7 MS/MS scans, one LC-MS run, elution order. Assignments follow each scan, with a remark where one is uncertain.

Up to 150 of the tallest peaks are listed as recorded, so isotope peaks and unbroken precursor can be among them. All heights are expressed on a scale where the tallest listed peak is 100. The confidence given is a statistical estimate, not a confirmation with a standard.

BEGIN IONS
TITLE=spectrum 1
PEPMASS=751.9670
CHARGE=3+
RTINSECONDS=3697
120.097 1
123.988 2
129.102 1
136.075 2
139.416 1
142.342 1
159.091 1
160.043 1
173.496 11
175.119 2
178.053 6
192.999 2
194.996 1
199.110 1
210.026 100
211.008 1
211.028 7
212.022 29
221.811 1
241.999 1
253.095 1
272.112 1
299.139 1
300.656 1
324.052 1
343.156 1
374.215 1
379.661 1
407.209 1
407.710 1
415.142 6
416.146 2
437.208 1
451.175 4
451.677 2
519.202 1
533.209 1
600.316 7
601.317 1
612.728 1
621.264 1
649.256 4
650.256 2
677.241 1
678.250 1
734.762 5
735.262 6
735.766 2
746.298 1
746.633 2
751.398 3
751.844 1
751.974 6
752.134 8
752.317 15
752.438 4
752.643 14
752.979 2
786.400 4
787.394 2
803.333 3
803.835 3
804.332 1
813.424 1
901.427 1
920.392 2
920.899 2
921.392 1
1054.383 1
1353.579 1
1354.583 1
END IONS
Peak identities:
| m/z | ion |
|---|---|
| 175.119 | y1+ |
| 374.215 | y3+ |
| 600.316 | y5+ |
| 300.656 | y5++ |
| 786.400 | y6+ |
| 901.427 | y7+ |
| 1353.579 | y10+ |
| 803.333 | y12++ |
| 920.392 | y14++ |
| 415.142 | b3+ |
| 649.256 | b5+ |
| 451.175 | b7++ |
| 612.728 | b9++ |
| 677.241 | b10++ |
| 734.762 | b11++ |
| 621.264 | a5+ |
| 746.298 | p-NH3+++ |
| 751.974 | p+++ |
| 136.075 | immonium Y |
| 159.091 | immonium W |
| 416.146 | b3+ isotope |
| 451.677 | b7++ isotope |
| 601.317 | y5+ isotope |
| 650.256 | b5+ isotope |
| 735.262 | b11++ isotope |
| 735.766 | b11++ 2nd isotope |
| 746.633 | p-NH3+++ isotope |
| 803.835 | y12++ isotope |
| 804.332 | y12++ 2nd isotope |
| 920.899 | y14++ isotope |
| 1354.583 | y10+ isotope |
Putative peptide: C[Pyro-carbamidomethyl]RDPHHDYC[Carbamidomethyl]EDWPEAQR
Assignment confidence: 70%

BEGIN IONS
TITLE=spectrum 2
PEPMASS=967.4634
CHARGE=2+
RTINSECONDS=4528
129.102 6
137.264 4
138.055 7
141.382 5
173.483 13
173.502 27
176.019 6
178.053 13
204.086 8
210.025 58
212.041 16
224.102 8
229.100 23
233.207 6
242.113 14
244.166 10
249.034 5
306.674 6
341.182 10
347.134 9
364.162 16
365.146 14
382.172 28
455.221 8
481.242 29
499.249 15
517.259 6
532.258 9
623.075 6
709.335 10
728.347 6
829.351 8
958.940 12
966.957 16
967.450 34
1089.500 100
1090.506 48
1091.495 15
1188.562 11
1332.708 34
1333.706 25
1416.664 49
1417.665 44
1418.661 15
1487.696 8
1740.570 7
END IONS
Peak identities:
| m/z | ion |
|---|---|
| 244.166 | y2+ |
| 532.258 | y5+ |
| 1089.500 | y11+ |
| 1188.562 | y12+ |
| 1416.664 | y14+ |
| 1487.696 | y15+ |
| 517.259 | b6+ |
| 129.102 | y1-H2O+ |
| 242.113 | b3-H2O+ |
| 341.182 | b4-H2O+ |
| 499.249 | b6-H2O+ |
| 966.957 | p++ |
| 967.450 | p++ isotope |
| 1090.506 | y11+ isotope |
| 1417.665 | y14+ isotope |
| 1418.661 | y14+ 2nd isotope |
Putative peptide: GTTVSAPMVPSSASQGAC[Carbamidomethyl]PK as its M+1 isotope
Assignment confidence: 90%
Species: Mus musculus

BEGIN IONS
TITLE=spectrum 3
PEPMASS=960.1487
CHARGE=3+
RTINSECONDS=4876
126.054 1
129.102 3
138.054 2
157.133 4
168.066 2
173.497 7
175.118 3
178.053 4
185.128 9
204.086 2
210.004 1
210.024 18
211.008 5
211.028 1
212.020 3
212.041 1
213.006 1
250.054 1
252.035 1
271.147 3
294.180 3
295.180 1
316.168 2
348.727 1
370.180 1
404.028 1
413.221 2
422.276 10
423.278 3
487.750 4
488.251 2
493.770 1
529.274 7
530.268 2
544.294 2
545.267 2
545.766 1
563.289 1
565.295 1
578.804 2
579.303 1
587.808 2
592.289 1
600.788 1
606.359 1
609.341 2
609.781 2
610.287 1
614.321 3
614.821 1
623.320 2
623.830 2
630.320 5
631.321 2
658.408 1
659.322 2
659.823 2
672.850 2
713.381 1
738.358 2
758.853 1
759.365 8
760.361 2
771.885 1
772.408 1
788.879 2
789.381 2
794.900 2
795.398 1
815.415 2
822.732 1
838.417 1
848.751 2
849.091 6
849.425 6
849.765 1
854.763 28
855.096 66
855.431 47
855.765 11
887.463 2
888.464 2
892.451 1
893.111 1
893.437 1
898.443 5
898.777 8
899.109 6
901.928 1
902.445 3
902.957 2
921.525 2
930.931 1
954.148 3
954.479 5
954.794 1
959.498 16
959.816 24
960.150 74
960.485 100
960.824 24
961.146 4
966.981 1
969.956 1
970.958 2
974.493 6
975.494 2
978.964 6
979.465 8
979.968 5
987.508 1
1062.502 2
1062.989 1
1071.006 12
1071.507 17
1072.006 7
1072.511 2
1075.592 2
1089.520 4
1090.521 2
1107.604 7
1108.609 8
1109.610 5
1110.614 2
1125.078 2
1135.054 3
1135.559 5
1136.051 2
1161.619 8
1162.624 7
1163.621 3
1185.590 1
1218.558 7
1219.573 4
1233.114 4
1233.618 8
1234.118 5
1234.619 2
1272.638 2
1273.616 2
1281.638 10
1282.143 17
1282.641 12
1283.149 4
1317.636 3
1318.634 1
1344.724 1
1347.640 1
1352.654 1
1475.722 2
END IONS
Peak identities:
| m/z | ion |
|---|---|
| 175.118 | y1+ |
| 529.274 | y5+ |
| 630.320 | y6+ |
| 759.365 | y7+ |
| 887.463 | y8+ |
| 974.493 | y9+ |
| 487.750 | y9++ |
| 1089.520 | y10+ |
| 545.267 | y10++ |
| 1218.558 | y11+ |
| 609.781 | y11++ |
| 1317.636 | y12+ |
| 659.322 | y12++ |
| 1475.722 | y14+ |
| 738.358 | y14++ |
| 788.879 | y15++ |
| 901.928 | y17++ |
| 978.964 | y19++ |
| 1071.006 | y21++ |
| 1135.054 | y22++ |
| 1233.114 | y24++ |
| 1281.638 | y25++ |
| 854.763 | y25+++ |
| 898.443 | y26+++ |
| 185.128 | b2+ |
| 316.168 | b3+ |
| 413.221 | b4+ |
| 609.341 | b6+ |
| 921.525 | b9+ |
| 1075.592 | b11+ |
| 600.788 | y11-H2O++ |
| 969.956 | y19-H2O++ |
| 1062.502 | y21-NH3++ |
| 1272.638 | y25-H2O++ |
| 772.408 | b16-NH3++ |
| 157.133 | a2+ |
| 954.148 | p-NH3+++ |
| 959.816 | p+++ |
| 294.180 | PPV internal |
| 422.276 | PPVK internal |
| 606.359 | PPVKPS internal |
| 295.180 | PPV internal isotope |
| 423.278 | PPVK internal isotope |
| 488.251 | y9++ isotope |
| 545.766 | y10++ isotope |
| 610.287 | y11++ isotope |
| 631.321 | y6+ isotope |
| 659.823 | y12++ isotope |
| 789.381 | y15++ isotope |
| 855.096 | y25+++ isotope |
| 855.431 | y25+++ 2nd isotope |
| 855.765 | y25+++ 3rd isotope |
| 888.464 | y8+ isotope |
| 898.777 | y26+++ isotope |
| 899.109 | y26+++ 2nd isotope |
| 954.479 | p-NH3+++ isotope |
| 960.150 | p+++ isotope |
| 960.485 | p+++ 2nd isotope |
| 960.824 | p+++ 3rd isotope |
| 975.494 | y9+ isotope |
| 979.465 | y19++ isotope |
| 979.968 | y19++ 2nd isotope |
| 1071.507 | y21++ isotope |
| 1072.006 | y21++ 2nd isotope |
| 1072.511 | y21++ 3rd isotope |
| 1090.521 | y10+ isotope |
| 1135.559 | y22++ isotope |
| 1233.618 | y24++ isotope |
| 1234.118 | y24++ 2nd isotope |
| 1234.619 | y24++ 3rd isotope |
| 1282.143 | y25++ isotope |
| 1282.641 | y25++ 2nd isotope |
| 1283.149 | y25++ 3rd isotope |
| 1318.634 | y12+ isotope |
Putative peptide: ALMPPVKPSPGPETSAVEDSKETPAGER as its M+1 isotope
Assignment confidence: 99%
Species: Mus musculus

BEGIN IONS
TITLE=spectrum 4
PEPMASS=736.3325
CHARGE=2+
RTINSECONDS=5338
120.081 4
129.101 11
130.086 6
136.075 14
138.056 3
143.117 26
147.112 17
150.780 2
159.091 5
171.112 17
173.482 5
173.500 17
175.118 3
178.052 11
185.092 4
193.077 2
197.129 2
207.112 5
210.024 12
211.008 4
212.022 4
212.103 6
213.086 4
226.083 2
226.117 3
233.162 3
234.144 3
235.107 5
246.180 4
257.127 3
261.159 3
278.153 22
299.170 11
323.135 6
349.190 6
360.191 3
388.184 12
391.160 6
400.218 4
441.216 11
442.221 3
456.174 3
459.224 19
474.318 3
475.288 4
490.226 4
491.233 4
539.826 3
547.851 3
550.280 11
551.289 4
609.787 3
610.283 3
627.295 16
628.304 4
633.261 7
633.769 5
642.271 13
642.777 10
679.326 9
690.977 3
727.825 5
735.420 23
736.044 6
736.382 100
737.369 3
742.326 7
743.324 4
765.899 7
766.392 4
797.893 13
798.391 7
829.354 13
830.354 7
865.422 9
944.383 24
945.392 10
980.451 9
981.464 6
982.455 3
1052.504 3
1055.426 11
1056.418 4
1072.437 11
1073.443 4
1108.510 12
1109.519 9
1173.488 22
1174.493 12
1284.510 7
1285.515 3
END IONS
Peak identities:
| m/z | ion |
|---|---|
| 147.112 | y1+ |
| 278.153 | y2+ |
| 441.216 | y3+ |
| 627.295 | y4+ |
| 742.326 | y5+ |
| 829.354 | y6+ |
| 944.383 | y7+ |
| 1072.437 | y8+ |
| 1173.488 | y9+ |
| 171.112 | b2+ |
| 299.170 | b3+ |
| 400.218 | b4+ |
| 129.101 | y1-H2O+ |
| 130.086 | y1-NH3+ |
| 1284.510 | y10-NH3+ |
| 642.271 | y10-H2O++ |
| 143.117 | a2+ |
| 136.075 | immonium Y |
| 159.091 | immonium W |
| 442.221 | y3+ isotope |
| 628.304 | y4+ isotope |
| 642.777 | y10-H2O++ isotope |
| 743.324 | y5+ isotope |
| 830.354 | y6+ isotope |
| 945.392 | y7+ isotope |
| 1073.443 | y8+ isotope |
| 1174.493 | y9+ isotope |
| 1285.515 | y10-NH3+ isotope |
Putative peptide: GLQTQN[Deamidated]SDWYMK
Assignment confidence: 99%

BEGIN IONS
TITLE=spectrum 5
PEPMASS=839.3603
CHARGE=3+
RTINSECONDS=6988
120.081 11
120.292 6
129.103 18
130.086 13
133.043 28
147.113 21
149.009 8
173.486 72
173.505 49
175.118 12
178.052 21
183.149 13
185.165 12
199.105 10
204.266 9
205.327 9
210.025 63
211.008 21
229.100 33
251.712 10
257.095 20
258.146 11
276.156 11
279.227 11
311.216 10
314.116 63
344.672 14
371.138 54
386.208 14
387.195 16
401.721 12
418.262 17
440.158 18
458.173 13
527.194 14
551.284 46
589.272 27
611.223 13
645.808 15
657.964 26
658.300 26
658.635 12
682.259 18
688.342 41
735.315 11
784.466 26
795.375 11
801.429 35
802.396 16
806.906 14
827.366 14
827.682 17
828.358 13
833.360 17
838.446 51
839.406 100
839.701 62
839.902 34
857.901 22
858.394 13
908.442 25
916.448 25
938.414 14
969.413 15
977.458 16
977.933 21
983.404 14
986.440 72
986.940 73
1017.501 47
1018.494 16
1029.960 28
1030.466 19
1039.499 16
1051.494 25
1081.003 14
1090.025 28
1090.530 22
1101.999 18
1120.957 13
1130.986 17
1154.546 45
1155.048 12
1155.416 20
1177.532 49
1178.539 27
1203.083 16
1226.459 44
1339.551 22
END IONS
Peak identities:
| m/z | ion |
|---|---|
| 147.113 | y1+ |
| 276.156 | y2+ |
| 551.284 | y4+ |
| 688.342 | y5+ |
| 344.672 | y5++ |
| 801.429 | y6+ |
| 916.448 | y7+ |
| 1017.501 | y8+ |
| 1177.532 | y9+ |
| 589.272 | y9++ |
| 645.808 | y10++ |
| 857.901 | y14++ |
| 986.440 | y16++ |
| 1029.960 | y17++ |
| 1101.999 | y19++ |
| 257.095 | b2+ |
| 314.116 | b3+ |
| 371.138 | b4+ |
| 458.173 | b5+ |
| 1155.416 | b11+ |
| 1226.459 | b12+ |
| 1339.551 | b13+ |
| 983.404 | b18++ |
| 1120.957 | b20++ |
| 129.103 | y1-H2O+ |
| 130.086 | y1-NH3+ |
| 258.146 | y2-H2O+ |
| 386.208 | y3-H2O+ |
| 387.195 | y3-NH3+ |
| 977.933 | y16-NH3++ |
| 440.158 | b5-H2O+ |
| 527.194 | b6-H2O+ |
| 229.100 | a2+ |
| 833.360 | p-H2O+++ |
| 611.223 | PC[Carbamidomethyl]HTD internal |
| 682.259 | PC[Carbamidomethyl]HTDA internal |
| 120.081 | immonium F |
| 133.043 | immonium C(cam) |
| 986.940 | y16++ isotope |
| 1030.466 | y17++ isotope |
| 1178.539 | y9+ isotope |
Putative peptide: C[Pyro-carbamidomethyl]LGGSSPC[Carbamidomethyl]HTDALC[Carbamidomethyl]TDLHFQEK
Assignment confidence: 75%

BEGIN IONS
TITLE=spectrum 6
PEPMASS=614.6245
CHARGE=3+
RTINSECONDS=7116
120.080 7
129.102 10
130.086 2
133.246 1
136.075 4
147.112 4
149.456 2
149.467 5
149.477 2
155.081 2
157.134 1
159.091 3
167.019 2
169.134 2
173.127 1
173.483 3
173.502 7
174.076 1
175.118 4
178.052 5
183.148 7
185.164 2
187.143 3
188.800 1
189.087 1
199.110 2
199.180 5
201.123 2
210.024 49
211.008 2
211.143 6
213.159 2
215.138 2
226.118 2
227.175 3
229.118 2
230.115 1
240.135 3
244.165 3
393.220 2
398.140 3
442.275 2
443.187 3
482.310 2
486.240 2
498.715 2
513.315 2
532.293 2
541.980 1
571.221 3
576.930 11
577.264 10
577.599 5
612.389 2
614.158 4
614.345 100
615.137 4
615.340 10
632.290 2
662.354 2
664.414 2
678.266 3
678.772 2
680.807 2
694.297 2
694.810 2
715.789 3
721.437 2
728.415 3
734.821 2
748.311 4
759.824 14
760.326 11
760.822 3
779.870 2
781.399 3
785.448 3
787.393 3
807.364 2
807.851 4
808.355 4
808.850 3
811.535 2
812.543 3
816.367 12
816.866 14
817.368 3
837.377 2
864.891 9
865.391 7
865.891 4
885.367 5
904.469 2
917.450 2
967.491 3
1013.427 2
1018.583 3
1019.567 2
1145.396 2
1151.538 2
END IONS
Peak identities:
| m/z | ion |
|---|---|
| 147.112 | y1+ |
| 694.297 | y11++ |
| 759.824 | y12++ |
| 816.367 | y13++ |
| 864.891 | y14++ |
| 576.930 | y14+++ |
| 211.143 | b2+ |
| 129.102 | y1-H2O+ |
| 130.086 | y1-NH3+ |
| 807.364 | y13-H2O++ |
| 807.851 | y13-NH3++ |
| 183.148 | a2+ |
| 577.264 | y14+++ isotope |
| 577.599 | y14+++ 2nd isotope |
| 760.326 | y12++ isotope |
| 760.822 | y12++ 2nd isotope |
| 808.355 | y13-NH3++ isotope |
| 808.850 | y13-NH3++ 2nd isotope |
| 816.866 | y13++ isotope |
| 817.368 | y13++ 2nd isotope |
| 865.391 | y14++ isotope |
| 865.891 | y14++ 2nd isotope |
Putative peptide: LPLMEC[Carbamidomethyl]VQMTQDVQK plus a sodium ion in place of a proton (+21.982 Da), site not determined
Assignment confidence: 40%
Other contenders: LTHSGARPHSC[Carbamidomethyl]PHC[Carbamidomethyl]PK (confidence 5%)

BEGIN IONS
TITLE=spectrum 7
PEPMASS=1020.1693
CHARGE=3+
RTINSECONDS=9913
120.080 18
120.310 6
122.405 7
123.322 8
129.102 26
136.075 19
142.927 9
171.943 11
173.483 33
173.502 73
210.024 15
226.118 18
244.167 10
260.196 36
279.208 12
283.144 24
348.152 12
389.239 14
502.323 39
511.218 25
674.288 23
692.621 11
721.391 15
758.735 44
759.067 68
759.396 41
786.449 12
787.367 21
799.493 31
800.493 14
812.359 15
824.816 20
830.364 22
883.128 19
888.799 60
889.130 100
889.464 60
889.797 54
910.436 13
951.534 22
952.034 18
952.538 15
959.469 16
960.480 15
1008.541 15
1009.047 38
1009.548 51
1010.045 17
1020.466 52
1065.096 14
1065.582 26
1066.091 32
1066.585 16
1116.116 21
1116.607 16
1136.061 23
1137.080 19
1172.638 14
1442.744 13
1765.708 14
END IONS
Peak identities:
| m/z | ion |
|---|---|
| 260.196 | y2+ |
| 389.239 | y3+ |
| 502.323 | y4+ |
| 799.493 | y7+ |
| 721.391 | y13++ |
| 1136.061 | y22++ |
| 511.218 | b4+ |
| 674.288 | b5+ |
| 787.367 | b6+ |
| 283.144 | a2+ |
| 120.080 | immonium F |
| 136.075 | immonium Y |
| 800.493 | y7+ isotope |
Putative peptide: YFEAYLPQGTASSSNPSAC[Carbamidomethyl]LNPTVLEKI as its M+1 isotope
Assignment confidence: 90%
Species: Mus musculus

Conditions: Sample source (organism): Mus musculus. The study asks why tumor-associated macrophages cross-present antigens poorly, linking this to hyperactive lysosomal cysteine protease activity, and tests a lysosome-targeted DNA nanodevice (E64-DNA) that inhibits these proteases in mouse tumor models. Proteomics compared whole-cell lysates of M1 and M2 bone marrow-derived macrophages and sorted M1-like and M2-like tumor-associated macrophages. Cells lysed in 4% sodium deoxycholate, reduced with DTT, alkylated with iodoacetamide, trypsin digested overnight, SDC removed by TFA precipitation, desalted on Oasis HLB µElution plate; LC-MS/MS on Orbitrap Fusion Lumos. The enzyme used for digestion was trypsin. Data were collected with HCD fragmentation on Orbitrap Fusion Lumos.